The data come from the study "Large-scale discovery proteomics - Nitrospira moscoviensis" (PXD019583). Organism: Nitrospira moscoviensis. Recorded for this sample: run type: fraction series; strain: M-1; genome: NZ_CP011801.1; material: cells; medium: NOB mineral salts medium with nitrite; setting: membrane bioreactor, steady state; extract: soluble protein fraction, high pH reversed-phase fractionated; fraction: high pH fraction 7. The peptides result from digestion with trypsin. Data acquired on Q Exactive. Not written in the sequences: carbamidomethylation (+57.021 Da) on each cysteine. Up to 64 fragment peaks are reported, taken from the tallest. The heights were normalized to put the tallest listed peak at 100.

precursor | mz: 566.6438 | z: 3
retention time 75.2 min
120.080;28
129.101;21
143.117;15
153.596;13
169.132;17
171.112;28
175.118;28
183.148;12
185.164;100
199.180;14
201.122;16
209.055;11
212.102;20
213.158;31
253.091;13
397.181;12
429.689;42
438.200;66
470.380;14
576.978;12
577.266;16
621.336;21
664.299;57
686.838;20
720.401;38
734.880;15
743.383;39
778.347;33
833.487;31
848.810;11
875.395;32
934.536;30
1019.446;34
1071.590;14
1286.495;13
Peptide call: VLLADDHTLVLEGFR
Assignment confidence: 99%
Modifications: none
Formula: C77H124N20O23
Mass error: -3.1 ppm
Bonds covered: 8 of 14
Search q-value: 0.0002
Neutral mass: 1696.910 Da
Order taken from the database: V1-L2, A4-D6, L11-F14
Peaks accounted for: 175.118: y1, 621.336: y5, 720.401: y6, 833.487: y7, 934.536: y8, 1071.590: y9, 686.838: y12(2+), 743.383: y13(2+), 213.158: b2, 734.880: y13-17(2+), 185.164: a2, 253.091: internal-DH, 120.080: immonium F